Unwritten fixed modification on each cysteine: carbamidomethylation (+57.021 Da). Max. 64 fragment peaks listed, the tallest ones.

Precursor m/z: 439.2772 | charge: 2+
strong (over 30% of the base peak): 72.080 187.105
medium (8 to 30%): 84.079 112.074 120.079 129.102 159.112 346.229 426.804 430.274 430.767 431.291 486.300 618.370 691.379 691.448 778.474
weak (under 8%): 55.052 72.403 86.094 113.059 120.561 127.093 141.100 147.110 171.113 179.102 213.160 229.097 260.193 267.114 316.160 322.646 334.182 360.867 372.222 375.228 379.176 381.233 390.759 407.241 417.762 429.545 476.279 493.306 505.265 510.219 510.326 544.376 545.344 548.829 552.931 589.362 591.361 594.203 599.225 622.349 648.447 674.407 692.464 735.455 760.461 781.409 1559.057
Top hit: VSFLK[Carbamyl]LK
How sure: probable, 90%
Also possible: none close
Molecular formula: C42H72N10O10 | Calculated monoisotopic mass: 876.5433 Da | Precursor error: -3.9 ppm | Matched intensity: 63% | Cleavages seen: 6 of 6 | Protein match: Stress-response A/B barrel domain-containing protein (L484_027359, W9QUV7) | Position in protein: 122-128 | Precursor neutral mass: 876.540 Da
Labelled peaks:
147.110: y1
260.193: y2
431.291: y3
544.376: y4
691.448: y5
346.229: y5++
778.474: y6
187.105: b2
334.182: b3
618.370: b5
129.102: y1-H2O
674.407: y5-NH3
760.461: y6-H2O
381.233: y6-NH3++
316.160: b3-H2O
159.112: a2
430.274: prec-H2O++
430.767: prec-NH3++
72.080: imm. V
84.079: imm. K-NH3
86.094: imm. L/I
120.079: imm. F

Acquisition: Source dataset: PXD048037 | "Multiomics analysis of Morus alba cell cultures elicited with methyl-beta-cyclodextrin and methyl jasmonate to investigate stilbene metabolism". The sample was taken from Morus alba. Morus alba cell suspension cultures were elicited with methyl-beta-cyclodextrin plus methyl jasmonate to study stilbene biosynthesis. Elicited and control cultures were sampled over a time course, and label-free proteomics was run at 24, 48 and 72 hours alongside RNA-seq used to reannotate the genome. Conditions of this sample: material: suspension culture cells; extract: total protein, phenol extraction, tryptic digest. Enzyme: trypsin. Peptides were fragmented with CID and the spectra were recorded on 6550 iFunnel Q-TOF LC/MS.